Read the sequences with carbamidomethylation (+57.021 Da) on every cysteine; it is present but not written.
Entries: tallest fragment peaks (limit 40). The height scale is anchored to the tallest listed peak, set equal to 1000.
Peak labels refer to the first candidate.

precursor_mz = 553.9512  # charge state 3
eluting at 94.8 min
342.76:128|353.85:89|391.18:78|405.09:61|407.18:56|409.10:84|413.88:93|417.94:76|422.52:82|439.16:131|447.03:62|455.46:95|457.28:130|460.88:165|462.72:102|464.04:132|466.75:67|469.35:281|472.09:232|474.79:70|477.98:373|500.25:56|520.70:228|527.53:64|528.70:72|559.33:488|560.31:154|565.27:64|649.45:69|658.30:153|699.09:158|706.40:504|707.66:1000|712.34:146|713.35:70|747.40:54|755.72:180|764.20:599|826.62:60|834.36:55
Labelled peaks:
y5: 559.33
y6 +F: 706.40
y6 2+: 353.85
y7 +Q: 834.36
y7 2+: 417.94
y8 2+ +N: 474.79
b4: 565.27
b5 +F: 712.34
b6 2+ +N: 413.88
b7 2+ +Q: 477.98
b10 2+ +FGR: 658.30
b10 3+: 439.16
b11 2+ +V: 707.66
b11 3+: 472.09
b12 2+ +L: 764.20
y5 iso1: 560.31
b5 iso1: 713.35
Possible sequences: {"FRNFFNQFGRVLD": "firm, 99%"}
Elemental formula: C78H110N22O19
Calculated monoisotopic mass: 1658.8318 Da
Explained intensity: 64%
Source protein: Uncharacterized RNA-binding protein C660.15 (SPBC660.15, O94432)
Organism: Schizosaccharomyces pombe
Peptide ends: one end was not made by the enzyme
Order taken from the database: F1-F4, G9-R10

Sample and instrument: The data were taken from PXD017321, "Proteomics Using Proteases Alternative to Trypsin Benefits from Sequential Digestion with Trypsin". Sampled organism(s): Schizosaccharomyces pombe OY26. Recorded for this sample: strain: oy26; material: whole cell lysate; extract: in-gel digest with GluC. Proteins were proteolysed with Glu-C. Precursors were fragmented using CID; instrument: LTQ Orbitrap Elite. The fragment scans are low resolution (about ±0.5 m/z).